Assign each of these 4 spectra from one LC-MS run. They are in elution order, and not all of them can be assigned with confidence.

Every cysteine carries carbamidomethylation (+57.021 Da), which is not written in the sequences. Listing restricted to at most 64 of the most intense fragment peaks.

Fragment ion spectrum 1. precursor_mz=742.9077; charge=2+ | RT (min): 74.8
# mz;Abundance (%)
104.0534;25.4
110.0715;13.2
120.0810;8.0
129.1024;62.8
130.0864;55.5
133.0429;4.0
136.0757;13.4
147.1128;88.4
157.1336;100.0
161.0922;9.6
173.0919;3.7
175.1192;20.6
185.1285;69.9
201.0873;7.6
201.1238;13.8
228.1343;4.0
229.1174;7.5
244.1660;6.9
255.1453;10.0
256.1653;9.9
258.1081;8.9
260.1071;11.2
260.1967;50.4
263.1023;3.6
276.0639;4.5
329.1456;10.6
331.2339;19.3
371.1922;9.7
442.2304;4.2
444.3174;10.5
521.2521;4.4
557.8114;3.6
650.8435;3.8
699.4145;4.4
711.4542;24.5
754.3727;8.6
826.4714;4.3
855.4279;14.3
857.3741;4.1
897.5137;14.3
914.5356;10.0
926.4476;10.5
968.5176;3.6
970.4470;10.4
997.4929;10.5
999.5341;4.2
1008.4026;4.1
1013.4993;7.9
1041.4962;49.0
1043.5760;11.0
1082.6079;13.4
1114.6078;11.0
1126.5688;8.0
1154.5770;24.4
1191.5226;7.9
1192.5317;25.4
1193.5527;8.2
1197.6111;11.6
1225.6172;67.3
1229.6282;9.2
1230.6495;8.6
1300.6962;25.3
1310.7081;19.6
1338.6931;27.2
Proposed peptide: AIADAEQRGELAIK
How sure: 50%
Other contenders: AIADAEQRGELALK (confidence 50%)
These differ only by I and L, which have the same mass.
Fragment matches for the first candidate:
157.1336 a2+
147.1128 y1+
185.1285 b2+
1225.6172 b12+
129.1024 y1-H2O+
130.0864 y1-NH3+
260.1967 y2+
1041.4962 b10+
1338.6931 b13+
1300.6962 y12+
1154.5770 b11+
1310.7081 a13+
331.2339 y3+
897.5137 y8-NH3+
855.4279 b8+
1043.5760 y9+
1114.6078 y10+
329.1456 internal AEQ
444.3174 y4+
914.5356 y8+
256.1653 b3+
371.1922 b4+
258.1081 internal EQ
1013.4993 a10+
201.0873 internal AE
521.2521 b10++
442.2304 b5+
650.8435 y12++
173.0919 internal AE-CO
557.8114 y10++

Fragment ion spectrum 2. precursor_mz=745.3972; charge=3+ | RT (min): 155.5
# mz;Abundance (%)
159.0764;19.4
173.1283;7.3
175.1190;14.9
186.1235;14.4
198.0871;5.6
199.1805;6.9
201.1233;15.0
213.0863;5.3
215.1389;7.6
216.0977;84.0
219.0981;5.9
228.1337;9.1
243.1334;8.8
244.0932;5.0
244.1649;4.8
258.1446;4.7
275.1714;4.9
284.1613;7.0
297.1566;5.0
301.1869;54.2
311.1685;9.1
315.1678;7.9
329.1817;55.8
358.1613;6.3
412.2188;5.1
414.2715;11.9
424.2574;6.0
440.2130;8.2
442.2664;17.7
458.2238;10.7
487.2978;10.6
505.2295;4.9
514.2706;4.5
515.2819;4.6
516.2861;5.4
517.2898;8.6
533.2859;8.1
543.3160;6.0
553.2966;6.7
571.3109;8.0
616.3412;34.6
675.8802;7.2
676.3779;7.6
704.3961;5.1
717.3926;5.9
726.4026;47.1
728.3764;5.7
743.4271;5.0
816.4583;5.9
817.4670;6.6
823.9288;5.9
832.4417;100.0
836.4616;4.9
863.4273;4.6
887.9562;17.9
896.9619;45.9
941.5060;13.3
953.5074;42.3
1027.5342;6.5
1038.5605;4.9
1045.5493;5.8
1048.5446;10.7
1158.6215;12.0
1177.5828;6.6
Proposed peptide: TGGLIEPDTPGRVPLDEALQR
How sure: 99%
Fragment matches:
832.4417 y15++
216.0977 b3+
329.1817 b4+
301.1869 a4+
726.4026 y13++
896.9619 y16++
953.5074 y17++
616.3412 y5+
159.0764 b2+
887.9562 y16-H2O++
442.2664 b5+
175.1190 y1+
941.5060 y8+
414.2715 a5+
487.2978 y4+
228.1337 internal GGL
311.1685 b4-H2O+
243.1334 internal IE
571.3109 b6+
676.3779 y12++ iso1
215.1389 internal IE-CO
675.8802 y12++
553.2966 b6-H2O+
1177.5828 b12-NH3+
358.1613 internal LDE
543.3160 a6+
424.2574 b5-H2O+
717.3926 y13-H2O++
823.9288 y15-NH3++
198.0871 b3-H2O+
213.0863 internal PD
1038.5605 y19++

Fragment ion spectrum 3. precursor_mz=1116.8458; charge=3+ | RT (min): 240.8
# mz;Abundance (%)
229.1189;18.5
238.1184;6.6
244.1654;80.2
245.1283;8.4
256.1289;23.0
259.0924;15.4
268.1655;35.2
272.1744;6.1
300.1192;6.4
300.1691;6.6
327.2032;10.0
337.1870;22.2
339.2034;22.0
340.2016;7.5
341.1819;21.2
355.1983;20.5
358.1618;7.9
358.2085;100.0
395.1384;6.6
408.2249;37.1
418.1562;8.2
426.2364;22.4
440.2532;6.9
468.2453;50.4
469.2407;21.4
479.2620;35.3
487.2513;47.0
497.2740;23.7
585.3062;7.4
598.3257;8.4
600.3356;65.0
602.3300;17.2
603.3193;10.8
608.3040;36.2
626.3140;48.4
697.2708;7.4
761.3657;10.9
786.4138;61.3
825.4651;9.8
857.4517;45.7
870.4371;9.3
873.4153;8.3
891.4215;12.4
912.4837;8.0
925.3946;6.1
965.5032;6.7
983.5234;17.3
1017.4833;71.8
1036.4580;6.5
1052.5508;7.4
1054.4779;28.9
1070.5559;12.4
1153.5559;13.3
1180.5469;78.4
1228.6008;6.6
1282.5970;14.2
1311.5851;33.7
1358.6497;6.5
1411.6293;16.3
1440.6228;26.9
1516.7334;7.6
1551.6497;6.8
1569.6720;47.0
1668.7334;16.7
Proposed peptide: SAPVAAEPFLSGTSSNYVEEMYCAWLENPK via the M+1 peak
How sure: 85%
Other contenders: SAPVAAEPFLSGTSSN[+0.9840]YVEEMYCAWLENPK (confidence 5%)
Either deamidation, or the instrument picked a heavier isotope.
Fragment matches for the first candidate:
358.2085 y3+
244.1654 y2+
1180.5469 y9+
1017.4833 y8+
600.3356 y5+
786.4138 y6+
468.2453 internal PVAAE
626.3140 b7+
487.2513 y4+
1569.6720 y12+
857.4517 y7+
408.2249 b5-H2O+
608.3040 b7-H2O+
479.2620 b6-H2O+
268.1655 internal APV
1311.5851 y10+
1440.6228 y11+
497.2740 b6+
256.1289 b3+
426.2364 b5+
337.1870 b4-H2O+
339.2034 internal APVA
469.2407 y4-H2O+
341.1819 y3-NH3+
355.1983 b4+
229.1189 internal VE
983.5234 b10+
1668.7334 y13+
259.0924 internal EE
1070.5559 b11+
327.2032 a4+
870.4371 b9+
245.1283 internal PF
418.1562 internal CAW
358.1618 internal VEE
1516.7334 b16+
1052.5508 b11-H2O+
1551.6497 y12-H2O+
965.5032 b10-H2O+
395.1384 internal YCA
238.1184 b3-H2O+
300.1691 internal WL
272.1744 internal WL-CO

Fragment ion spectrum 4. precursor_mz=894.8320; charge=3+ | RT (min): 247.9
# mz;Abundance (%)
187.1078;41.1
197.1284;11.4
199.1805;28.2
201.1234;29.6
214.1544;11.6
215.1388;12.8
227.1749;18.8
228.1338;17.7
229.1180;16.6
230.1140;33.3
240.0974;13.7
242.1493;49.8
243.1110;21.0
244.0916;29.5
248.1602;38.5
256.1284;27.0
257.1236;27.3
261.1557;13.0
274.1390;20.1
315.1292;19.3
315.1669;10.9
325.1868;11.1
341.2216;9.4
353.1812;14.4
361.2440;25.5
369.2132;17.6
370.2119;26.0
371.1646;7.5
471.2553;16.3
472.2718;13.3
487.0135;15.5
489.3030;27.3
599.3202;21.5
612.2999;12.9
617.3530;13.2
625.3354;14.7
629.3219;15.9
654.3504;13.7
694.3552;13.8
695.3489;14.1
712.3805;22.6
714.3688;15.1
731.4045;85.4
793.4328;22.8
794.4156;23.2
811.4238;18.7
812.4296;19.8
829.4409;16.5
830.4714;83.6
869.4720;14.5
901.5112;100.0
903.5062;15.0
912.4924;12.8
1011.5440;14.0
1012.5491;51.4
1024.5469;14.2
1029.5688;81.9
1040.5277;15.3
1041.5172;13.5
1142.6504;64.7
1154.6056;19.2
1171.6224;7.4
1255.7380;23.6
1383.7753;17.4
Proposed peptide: SVSLNQTVTQLQQLLQAVNQQLTK
How sure: 99%
Fragment matches:
901.5112 y8+
731.4045 y6+
830.4714 y7+
1029.5688 y9+
1142.6504 y10+
1012.5491 y9-NH3+
242.1493 internal QL
187.1078 b2+
248.1602 y2+
230.1140 internal QT
201.1234 internal SL
199.1805 internal LL-CO
257.1236 internal QQ
489.3030 y4+
256.1284 b3-H2O+
361.2440 y3+
1255.7380 y11+
274.1390 b3+
1154.6056 b11-NH3+
227.1749 internal LL
811.4238 b8-H2O+
228.1338 internal LN
369.2132 b4-H2O+
829.4409 b8+
471.2553 internal TQLQ
629.3219 b6+
1040.5277 b10-H2O+
1041.5172 b10-NH3+
472.2718 y4-NH3+
612.2999 b6-NH3+
215.1388 internal LT
214.1544 internal QL-CO
197.1284 internal LT-H2O
315.1669 internal SLN
371.1646 internal NQQ
1171.6224 b11+

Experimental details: This sample is of Homo sapiens origin. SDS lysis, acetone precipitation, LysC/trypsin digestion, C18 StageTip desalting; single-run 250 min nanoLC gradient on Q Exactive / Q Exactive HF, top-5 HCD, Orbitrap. Conditions of this sample: material: cell line; strain: JHOS2. Fragmentation was done with HCD.